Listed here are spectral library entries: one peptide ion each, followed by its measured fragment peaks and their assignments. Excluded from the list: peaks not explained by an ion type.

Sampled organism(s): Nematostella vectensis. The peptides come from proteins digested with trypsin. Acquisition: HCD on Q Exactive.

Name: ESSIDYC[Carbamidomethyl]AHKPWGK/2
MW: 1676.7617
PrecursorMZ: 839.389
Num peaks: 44
129.1022 143 y1-18
133.0415 30 imm(C(cam))
136.0755 56 imm(Y)
147.1130 100 y1
173.1287 112 int SI-28
186.1239 33 y2-18
189.0873 30 a2
199.0720 104 b2-18
201.1230 54 int SI
204.1340 243 y2
209.1036 53 int AH
217.0817 44 b2
256.1437 108 int PW-28
266.1607 221 int HK
284.1395 191 int PW
286.1033 304 b3-18
304.1146 178 b3
316.1496 142 int SID
337.1990 39 int AHK
372.2018 27 y3-18
390.2134 127 y3
399.1873 137 b4-18
469.2519 33 y4-18
487.2664 999 y4
492.2516 36 y8^2+
497.2296 138 int C[Carbamidomethyl]AHK
514.2140 145 b5-18
532.2244 40 b5
573.7788 165 y9^2+
615.3566 223 y5
631.2951 118 y10^2+
731.3518 41 y12^2+
752.4185 174 y6
766.3329 36 b13^2+
766.8394 39 b13^2+ M+1
823.4533 140 y7
830.3820 359 p-18^2+
983.4808 191 y8
1045.4021 44 b9-18
1063.4056 48 b9
1146.5563 118 y9
1173.4915 93 b10-18
1191.5076 161 b10
1261.5875 203 y10
ID confidence: firm, 99%

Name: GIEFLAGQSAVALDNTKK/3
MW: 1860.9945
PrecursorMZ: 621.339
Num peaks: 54
129.0657 51 int AG
129.1024 147 y1-18
130.0865 50 y1-17
143.1179 999 a2
147.1129 69 y1
157.1337 53 int LA-28
159.0766 20 int SA
171.1129 494 b2
185.1286 73 int LA
186.0869 89 int GQ
216.0981 16 int QS
230.1493 34 int TK
233.1648 90 int FL-28
240.1349 33 int SAV-18
249.1233 171 int EF-28
257.1237 67 int AGQ
258.1449 19 int SAV
259.1074 39 int EF-18
261.1596 105 int FL
273.1188 34 int GQS
275.2083 47 y2
277.1186 167 int EF
300.1545 177 b3
329.1819 20 int SAVA
344.1572 60 int AGQS
372.1914 135 int IEF-18
376.2539 21 y3
390.2035 84 int IEF
419.2302 34 a4
447.2236 57 b4
490.2996 105 y4
560.3120 20 b5
578.8212 18 y11-18^2+
579.3080 20 y11-17^2+
587.8265 40 y11^2+
605.3243 143 y5
607.3314 39 y12-18^2+
616.3345 229 y12^2+
642.8464 18 y13-18^2+
643.3441 66 y13-17^2+
651.8538 273 y13^2+
708.3948 138 y14^2+
718.4077 167 y6
772.4254 19 y7-17
781.9299 84 y15^2+
789.4451 413 y7
837.4479 36 y16-18^2+
846.4509 83 y16^2+
888.5161 253 y8
959.5502 165 y9
1046.5833 267 y10
1157.6123 20 y11-17
1231.6635 129 y12
1302.7072 95 y13
ID confidence: firm, 99%

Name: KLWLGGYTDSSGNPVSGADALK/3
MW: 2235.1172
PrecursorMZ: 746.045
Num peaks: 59
159.0917 107 imm(W)
169.1337 329 int PV-28
172.0717 18 int GN
175.0715 17 int SS
197.1286 141 int PV
217.0814 34 int TD
242.1866 51 b2
259.1062 56 int SGN
260.1972 64 y2
272.1754 45 int LW-28
278.1135 16 int GGY
284.1603 61 int PVS
300.1705 79 int LW
315.1292 48 int GADA
331.1246 37 int SGAD
331.2333 111 y3
346.1355 29 int SSGN
412.2198 14 int PVSGA
413.2560 15 int LWL
420.2349 44 y9-18^2+
428.2654 88 b3
429.2391 457 y9^2+
446.2617 63 y4
460.2538 16 b8^2+
486.2629 15 y10^2+
513.3564 16 a4
517.2981 44 y5
527.2436 67 int PVSGAD
541.3515 156 b4
574.3198 267 y6
598.3719 30 b5
624.3058 30 b12-18^2+
643.3408 43 y7-18
655.3984 65 b6
661.3513 999 y7
690.3360 42 b13^2+
738.8593 34 b14^2+
760.4199 285 y8
790.4617 28 a7
818.4546 132 b7
839.4603 37 y9-18
857.4718 992 y9
919.5037 72 b8
971.5128 48 y10
1011.5142 15 y11-17
1016.5143 32 b9-18
1028.5348 67 y11
1034.5316 146 b9
1103.5475 62 b10-18
1115.5676 28 y12
1121.5686 68 b10
1190.5818 30 b11-18
1202.6097 25 y13
1208.5875 34 b11
1247.6062 42 b12-18
1265.6154 147 b12
1361.6486 35 b13-18
1362.6365 98 b13-17
1379.6587 287 b13
ID confidence: firm, 99%

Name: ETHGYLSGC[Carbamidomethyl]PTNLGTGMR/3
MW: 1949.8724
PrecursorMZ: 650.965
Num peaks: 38
136.0758 136 imm(Y)
145.0606 68 int SG
171.1127 191 int LG
175.1192 222 y1
181.0972 90 int PT-18
199.1078 115 int PT
200.1393 78 int NL-28
228.1337 69 int NL
295.1389 97 int PTN-18
313.1501 175 int PTN
350.1491 94 b3-18
363.1804 100 y3
368.1565 60 b3
407.1687 64 b4-18
414.1912 57 b8-18^2+
425.1755 107 b4
464.2291 136 y4
464.7388 61 y9-18^2+
473.7429 338 y9^2+
521.2505 999 y5
560.2460 105 a5
588.2416 219 b5
634.3355 363 y6
683.3123 109 b6-18
701.3233 248 b6
731.3462 79 y7-17
748.3764 542 y7
770.3479 117 b7-18
788.3564 128 b7
827.3645 169 b8-18
845.3776 197 b8
849.4258 221 y8
928.4658 173 y9-18
929.4554 223 y9-17
946.4764 880 y9
977.4150 109 a9
987.3899 85 b9-18
1005.4061 347 b9
ID confidence: firm, 99%